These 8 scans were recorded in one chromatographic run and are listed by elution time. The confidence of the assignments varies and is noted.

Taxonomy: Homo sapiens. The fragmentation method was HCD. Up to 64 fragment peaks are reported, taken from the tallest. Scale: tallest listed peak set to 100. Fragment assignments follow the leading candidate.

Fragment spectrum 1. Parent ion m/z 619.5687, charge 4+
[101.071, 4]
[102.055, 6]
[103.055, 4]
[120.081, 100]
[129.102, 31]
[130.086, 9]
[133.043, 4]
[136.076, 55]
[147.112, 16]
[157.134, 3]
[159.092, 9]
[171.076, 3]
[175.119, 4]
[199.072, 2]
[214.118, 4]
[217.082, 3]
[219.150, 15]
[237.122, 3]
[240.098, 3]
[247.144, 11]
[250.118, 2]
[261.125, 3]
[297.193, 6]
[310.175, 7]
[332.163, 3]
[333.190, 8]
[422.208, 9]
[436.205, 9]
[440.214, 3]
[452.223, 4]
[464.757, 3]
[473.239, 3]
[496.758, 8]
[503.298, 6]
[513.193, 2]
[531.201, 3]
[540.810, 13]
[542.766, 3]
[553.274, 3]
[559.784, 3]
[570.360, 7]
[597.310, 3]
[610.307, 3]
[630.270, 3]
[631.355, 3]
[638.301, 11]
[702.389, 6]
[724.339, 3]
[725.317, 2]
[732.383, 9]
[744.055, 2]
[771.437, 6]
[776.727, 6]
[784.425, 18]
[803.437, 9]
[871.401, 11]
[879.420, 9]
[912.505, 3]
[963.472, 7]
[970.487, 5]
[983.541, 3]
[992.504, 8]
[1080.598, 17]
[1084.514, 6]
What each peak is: 147.112: y1 +K; 310.175: y2 +Y; 473.239: y3 +Y; 237.122: y3 2+; 784.425: y6 +PTL; 912.505: y7 +K; 983.541: y8 +A; 1080.598: y9 +P; 540.810: y9 2+; 744.055: y19 3+; 332.163: b3 +FPS; 871.401: b8; 436.205: b8 2+; 776.727: b20 3+; 129.102: y1-H2O; 130.086: y1-NH3; 992.504: b18-H2O 2+; 214.118: internal VN; 219.150: internal FV-CO; 247.144: internal FV; 261.125: internal YP; 297.193: internal PAK; 440.214: internal LYY; 553.274: internal PSRPD; 120.081: imm F; 136.076: imm Y
Proposed sequence: FPSRPDNGFVNYPAKPTLYYK isolated at M+1
Posterior probability: 0.90
Could also be: n/a

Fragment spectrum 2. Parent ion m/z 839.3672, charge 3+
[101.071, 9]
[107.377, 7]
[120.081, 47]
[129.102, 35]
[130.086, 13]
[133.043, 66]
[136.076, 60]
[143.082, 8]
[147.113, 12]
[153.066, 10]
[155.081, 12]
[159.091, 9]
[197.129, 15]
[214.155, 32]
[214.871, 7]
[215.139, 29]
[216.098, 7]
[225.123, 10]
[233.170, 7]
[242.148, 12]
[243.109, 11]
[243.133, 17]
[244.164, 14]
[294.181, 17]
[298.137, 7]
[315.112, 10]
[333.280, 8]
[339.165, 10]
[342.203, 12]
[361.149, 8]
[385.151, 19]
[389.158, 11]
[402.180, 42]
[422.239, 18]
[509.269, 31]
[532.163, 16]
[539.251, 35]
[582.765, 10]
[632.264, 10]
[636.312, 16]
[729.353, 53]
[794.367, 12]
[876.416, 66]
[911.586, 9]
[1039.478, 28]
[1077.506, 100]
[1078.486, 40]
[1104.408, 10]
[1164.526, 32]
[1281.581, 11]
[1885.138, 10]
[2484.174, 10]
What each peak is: 147.113: y1 +K; 294.181: y2 +F; 422.239: y4 +GA; 509.269: y5 +S; 729.353: y7 +GY; 876.416: y8 +F; 1039.478: y9 +Y; 1281.581: y11 +NQ; 242.148: b2 +QL; 402.180: b3 +C[Carbamidomethyl]; 129.102: y1-H2O; 130.086: y1-NH3; 225.123: b2-NH3; 385.151: b3-NH3; 1104.408: b10-NH3; 101.071: a1; 214.155: a2; 155.081: internal PG; 197.129: internal TL-H2O; 215.139: internal TL; 216.098: internal SGA; 243.109: internal NQ; 315.112: internal C[Carbamidomethyl]PG; 532.163: internal PGC[Carbamidomethyl]GC[Carbamidomethyl]; 120.081: imm F; 133.043: imm C(cam); 136.076: imm Y
Proposed sequence: QLC[Carbamidomethyl]PGC[Carbamidomethyl]GC[Carbamidomethyl]STLNQYFGYSGAFK isolated at M+1
Posterior probability: 0.90
Could also be: n/a

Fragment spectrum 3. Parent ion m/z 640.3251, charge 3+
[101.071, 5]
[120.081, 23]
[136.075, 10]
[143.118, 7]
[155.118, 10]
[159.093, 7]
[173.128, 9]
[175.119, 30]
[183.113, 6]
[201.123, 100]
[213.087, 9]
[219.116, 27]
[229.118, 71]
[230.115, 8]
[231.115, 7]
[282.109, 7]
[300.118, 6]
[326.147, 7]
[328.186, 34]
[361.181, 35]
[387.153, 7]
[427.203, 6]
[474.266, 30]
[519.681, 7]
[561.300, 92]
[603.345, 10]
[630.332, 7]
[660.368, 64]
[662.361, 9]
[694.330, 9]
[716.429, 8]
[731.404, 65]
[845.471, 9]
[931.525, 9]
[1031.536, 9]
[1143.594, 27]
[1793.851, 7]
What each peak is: 175.119: y1 +R; 361.181: y3 +GE; 474.266: y4 +L; 561.300: y5 +S; 660.368: y6 +V; 731.404: y7 +A; 931.525: y9 +SL; 1143.594: y11 +PD; 229.118: b2 +DI; 328.186: b3 +V; 201.123: a2; 213.087: internal PD; 230.115: internal TQ; 231.115: internal VM; 282.109: internal SPD-H2O; 300.118: internal SPD; 387.153: internal SPDS; 101.071: imm Q
Proposed sequence: DIVMTQSPDSLAVSLGER isolated at M+1
Posterior probability: 0.90
Could also be: n/a

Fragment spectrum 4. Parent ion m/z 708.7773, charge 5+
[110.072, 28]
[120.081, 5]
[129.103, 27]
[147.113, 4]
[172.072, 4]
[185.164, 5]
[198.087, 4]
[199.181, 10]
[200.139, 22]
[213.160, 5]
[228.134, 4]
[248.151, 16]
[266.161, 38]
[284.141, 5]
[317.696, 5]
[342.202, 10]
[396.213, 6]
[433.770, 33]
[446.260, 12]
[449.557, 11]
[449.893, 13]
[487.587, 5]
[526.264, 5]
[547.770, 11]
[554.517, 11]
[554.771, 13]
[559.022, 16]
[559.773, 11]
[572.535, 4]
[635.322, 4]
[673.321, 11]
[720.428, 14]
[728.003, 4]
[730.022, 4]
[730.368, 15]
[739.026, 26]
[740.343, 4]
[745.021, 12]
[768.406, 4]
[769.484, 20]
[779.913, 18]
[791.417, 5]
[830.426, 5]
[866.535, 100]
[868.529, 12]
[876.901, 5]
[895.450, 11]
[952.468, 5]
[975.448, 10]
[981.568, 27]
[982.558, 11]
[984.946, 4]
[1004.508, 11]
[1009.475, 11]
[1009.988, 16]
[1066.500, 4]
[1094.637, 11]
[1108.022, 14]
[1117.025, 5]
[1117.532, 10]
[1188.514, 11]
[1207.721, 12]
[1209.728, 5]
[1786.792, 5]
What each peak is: 147.113: y1 +K; 446.260: y4 +ALD; 769.484: y7 +PLI; 866.535: y8 +P; 433.770: y8 2+; 981.568: y9 +D; 1094.637: y10 +L; 1207.721: y11 +L; 266.161: b2 +HK; 791.417: b6; 396.213: b6 2+; 449.557: b11 3+; 730.368: b12 2+ +I; 779.913: b13 2+ +V; 830.426: b14 2+ +T; 1009.475: b17 2+ +END; 673.321: b17 3+; 1066.500: b18 2+ +N; 1117.025: b19 2+ +T; 745.021: b19 3+; 129.103: y1-H2O; 248.151: b2-H2O; 1108.022: b19-H2O 2+; 185.164: internal IV-CO; 213.160: internal IV; 284.141: internal PW; 342.202: internal LLD; 526.264: internal PWLE; 110.072: imm H; 449.893: b11 3+ isotope; 1117.532: b19 2+ isotope
Proposed sequence: HKPWLEPTYHGIVTENDNTVLLDPPLIALDK isolated at M+1
Posterior probability: 0.70
Could also be: HKPWLEPTYHGIVTEN[Deamidated]DNTVLLDPPLIALDK (0.20)
A deamidated peptide is hard to tell from a heavier isotope of the unmodified one.

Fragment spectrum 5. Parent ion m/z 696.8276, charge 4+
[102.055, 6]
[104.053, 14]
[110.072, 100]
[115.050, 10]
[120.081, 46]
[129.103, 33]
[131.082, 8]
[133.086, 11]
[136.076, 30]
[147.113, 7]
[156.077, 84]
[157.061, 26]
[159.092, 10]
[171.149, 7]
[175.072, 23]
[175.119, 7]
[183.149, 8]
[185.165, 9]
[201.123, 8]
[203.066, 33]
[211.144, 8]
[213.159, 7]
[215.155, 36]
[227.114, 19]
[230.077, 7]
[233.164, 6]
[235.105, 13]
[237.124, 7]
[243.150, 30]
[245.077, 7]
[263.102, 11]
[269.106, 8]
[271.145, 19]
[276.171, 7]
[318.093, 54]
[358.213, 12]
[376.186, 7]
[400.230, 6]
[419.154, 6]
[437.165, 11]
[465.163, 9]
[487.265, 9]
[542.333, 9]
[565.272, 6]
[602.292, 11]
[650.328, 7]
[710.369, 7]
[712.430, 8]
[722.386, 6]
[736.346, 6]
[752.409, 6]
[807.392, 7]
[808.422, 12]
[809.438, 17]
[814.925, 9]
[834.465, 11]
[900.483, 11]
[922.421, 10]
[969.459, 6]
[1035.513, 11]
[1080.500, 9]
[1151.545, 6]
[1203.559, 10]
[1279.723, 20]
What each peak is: 156.077: y1 +H; 227.114: y2 +A; 487.265: y4 +FL; 834.465: y7 +HPI; 203.066: b2 +SD; 318.093: b3 +D; 465.163: b4 +F; 175.072: a2; 437.165: a4; 183.149: internal PI-CO; 211.144: internal PI; 230.077: internal DN; 235.105: internal DF-CO; 263.102: internal DF; 269.106: internal MH; 358.213: internal PIF; 376.186: internal DFL; 542.333: internal PIFLA; 104.053: imm M; 110.072: imm H; 120.081: imm F; 136.076: imm Y
Proposed sequence: SDDFLLGNHGYDNALADMHPIFLAH isolated at M+1
Posterior probability: 0.90
Could also be: n/a

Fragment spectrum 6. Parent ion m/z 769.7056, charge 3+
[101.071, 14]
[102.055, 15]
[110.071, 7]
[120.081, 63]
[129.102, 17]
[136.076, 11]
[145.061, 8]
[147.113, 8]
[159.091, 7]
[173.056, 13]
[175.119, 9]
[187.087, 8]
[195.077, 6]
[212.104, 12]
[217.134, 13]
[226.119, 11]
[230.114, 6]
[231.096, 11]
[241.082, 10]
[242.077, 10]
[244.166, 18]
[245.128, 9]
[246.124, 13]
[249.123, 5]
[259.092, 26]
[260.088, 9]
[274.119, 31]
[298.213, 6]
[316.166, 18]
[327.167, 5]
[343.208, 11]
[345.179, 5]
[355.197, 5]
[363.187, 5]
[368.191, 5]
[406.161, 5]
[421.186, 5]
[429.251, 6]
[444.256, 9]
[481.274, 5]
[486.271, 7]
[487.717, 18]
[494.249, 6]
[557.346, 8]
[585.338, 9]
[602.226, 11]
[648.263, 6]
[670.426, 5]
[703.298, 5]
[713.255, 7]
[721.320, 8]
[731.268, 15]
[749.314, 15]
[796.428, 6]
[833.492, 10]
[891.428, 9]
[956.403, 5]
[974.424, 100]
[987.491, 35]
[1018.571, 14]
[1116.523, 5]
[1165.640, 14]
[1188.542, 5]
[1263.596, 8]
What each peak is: 147.113: y1 +K; 244.166: y2 +P; 648.263: y5 +C[Carbamidomethyl]DE; 749.314: y6 +T; 974.424: y8 +PQ; 487.717: y8 2+; 259.092: b2 +EE; 406.161: b3 +F; 721.320: b6 +PFA; 891.428: b8 +LG; 129.102: y1-H2O; 355.197: y3-H2O; 956.403: y8-H2O; 241.082: b2-H2O; 102.055: a1; 231.096: a2; 212.104: internal QT-H2O; 217.134: internal FP-CO; 226.119: internal PQ; 230.114: internal QT; 245.128: internal FP; 316.166: internal PFA; 327.167: internal PQT; 429.251: internal PFAL; 486.271: internal PFALG; 585.338: internal PFALGV; 602.226: internal PQTC[Carbamidomethyl]D; 731.268: internal PQTC[Carbamidomethyl]DE; 101.071: imm Q; 120.081: imm F
Proposed sequence: EEFPFALGVQTLPQTC[Carbamidomethyl]DEPK isolated at M+1
Posterior probability: 0.90
Could also be: n/a

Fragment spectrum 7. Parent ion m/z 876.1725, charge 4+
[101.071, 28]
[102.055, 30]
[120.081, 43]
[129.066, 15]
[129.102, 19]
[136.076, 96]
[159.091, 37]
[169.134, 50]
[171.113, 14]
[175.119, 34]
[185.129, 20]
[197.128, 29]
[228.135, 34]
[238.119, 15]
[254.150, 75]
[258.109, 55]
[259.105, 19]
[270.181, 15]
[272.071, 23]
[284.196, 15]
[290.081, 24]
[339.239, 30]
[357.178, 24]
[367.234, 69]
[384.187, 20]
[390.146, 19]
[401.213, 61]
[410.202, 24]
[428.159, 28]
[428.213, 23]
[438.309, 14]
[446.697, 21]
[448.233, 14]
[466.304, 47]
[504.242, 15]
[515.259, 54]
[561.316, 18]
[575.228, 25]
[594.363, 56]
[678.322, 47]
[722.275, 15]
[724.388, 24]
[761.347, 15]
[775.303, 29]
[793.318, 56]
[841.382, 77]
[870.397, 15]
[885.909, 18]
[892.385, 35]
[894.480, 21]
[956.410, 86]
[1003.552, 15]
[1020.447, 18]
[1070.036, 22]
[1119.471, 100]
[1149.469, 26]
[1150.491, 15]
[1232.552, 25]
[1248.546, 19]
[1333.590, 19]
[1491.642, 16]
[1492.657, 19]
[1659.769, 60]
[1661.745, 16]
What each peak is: 175.119: y1 +R; 401.213: y3 +PE; 515.259: y4 +N; 678.322: y5 +Y; 841.382: y6 +Y; 956.410: y7 +D; 1119.471: y8 +Y; 1232.552: y9 +L; 1333.590: y10 +T; 1659.769: y14; 290.081: b2 +EC[Carbamidomethyl]; 722.275: b6; 793.318: b7 +A; 892.385: b8 +V; 1020.447: b9 +Q; 1149.469: b10 +E; 1248.546: b11 +V; 384.187: y3-NH3; 885.909: y15-NH3 2+; 1070.036: y19-NH3 2+; 272.071: b2-H2O; 428.159: b4-H2O; 575.228: b5-H2O; 775.303: b7-H2O; 102.055: a1; 169.134: internal VP-CO; 171.113: internal AV; 197.128: internal VP; 228.135: internal VQ; 254.150: internal PVG; 258.109: internal QE; 270.181: internal VGL; 357.178: internal VQE; 367.234: internal PVGL; 428.213: internal EAVQ; 466.304: internal PVGLV; 594.363: internal PVGLVQ; 101.071: imm Q; 120.081: imm F; 136.076: imm Y
Proposed sequence: EC[Carbamidomethyl]VGFEAVQEVPVGLVQPASATLYDYYNPER isolated at M+1
Posterior probability: 0.90
Could also be: n/a

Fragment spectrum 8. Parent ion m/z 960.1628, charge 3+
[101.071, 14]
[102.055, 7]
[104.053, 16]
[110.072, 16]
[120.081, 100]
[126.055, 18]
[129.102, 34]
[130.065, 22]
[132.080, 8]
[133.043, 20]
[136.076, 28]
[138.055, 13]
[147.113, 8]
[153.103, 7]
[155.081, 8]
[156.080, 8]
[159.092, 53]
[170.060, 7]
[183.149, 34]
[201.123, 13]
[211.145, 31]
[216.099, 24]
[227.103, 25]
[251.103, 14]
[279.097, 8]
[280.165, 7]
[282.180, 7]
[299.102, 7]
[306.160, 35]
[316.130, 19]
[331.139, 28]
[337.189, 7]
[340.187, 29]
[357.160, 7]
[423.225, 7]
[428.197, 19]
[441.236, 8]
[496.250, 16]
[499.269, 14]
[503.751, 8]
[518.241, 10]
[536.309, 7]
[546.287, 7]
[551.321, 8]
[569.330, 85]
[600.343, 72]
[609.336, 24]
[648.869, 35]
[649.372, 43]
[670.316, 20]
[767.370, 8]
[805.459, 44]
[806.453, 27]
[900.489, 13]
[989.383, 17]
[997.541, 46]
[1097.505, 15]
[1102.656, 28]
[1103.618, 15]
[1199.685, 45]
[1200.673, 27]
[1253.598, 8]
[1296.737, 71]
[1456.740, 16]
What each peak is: 147.113: y1 +K; 129.102: y1-H2O; 496.250: b5-H2O; 609.336: b6-H2O; 102.055: a1; 101.071: imm Q; 104.053: imm M; 120.081: imm F
Proposed sequence: ESPSLLNQFSPPGLDPPLM[Oxidation]QSAKPSPK
Posterior probability: 0.60
Could also be: anything else (0.40)